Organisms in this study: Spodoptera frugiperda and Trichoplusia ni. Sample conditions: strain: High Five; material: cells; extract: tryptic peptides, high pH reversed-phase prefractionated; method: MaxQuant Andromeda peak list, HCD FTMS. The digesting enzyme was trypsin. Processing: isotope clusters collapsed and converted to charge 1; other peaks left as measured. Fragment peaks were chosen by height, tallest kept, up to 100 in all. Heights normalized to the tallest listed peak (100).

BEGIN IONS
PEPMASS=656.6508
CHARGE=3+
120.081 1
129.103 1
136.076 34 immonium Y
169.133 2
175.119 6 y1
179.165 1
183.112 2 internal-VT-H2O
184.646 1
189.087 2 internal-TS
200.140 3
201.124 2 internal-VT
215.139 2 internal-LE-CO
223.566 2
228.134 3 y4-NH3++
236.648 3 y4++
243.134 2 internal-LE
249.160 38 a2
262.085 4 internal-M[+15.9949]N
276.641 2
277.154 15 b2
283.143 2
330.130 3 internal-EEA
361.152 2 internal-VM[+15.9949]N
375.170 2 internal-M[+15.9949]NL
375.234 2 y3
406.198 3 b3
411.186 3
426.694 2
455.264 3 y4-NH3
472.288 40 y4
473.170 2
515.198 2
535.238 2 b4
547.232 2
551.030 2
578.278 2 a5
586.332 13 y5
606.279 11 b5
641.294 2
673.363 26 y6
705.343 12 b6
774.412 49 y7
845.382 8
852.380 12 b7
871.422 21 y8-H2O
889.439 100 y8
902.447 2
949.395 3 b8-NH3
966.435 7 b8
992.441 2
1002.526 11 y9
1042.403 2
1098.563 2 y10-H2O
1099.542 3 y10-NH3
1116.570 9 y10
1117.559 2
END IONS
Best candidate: YLEEAVM[+15.9949]NLDTSNPVTR [almost certain, 99%]
Modified residues: oxidation on M7
Precursor mass error: -0.0 ppm
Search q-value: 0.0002
Observed mass: 1966.931 Da
Residues whose order the peaks leave open: Y1-L2, V15-T16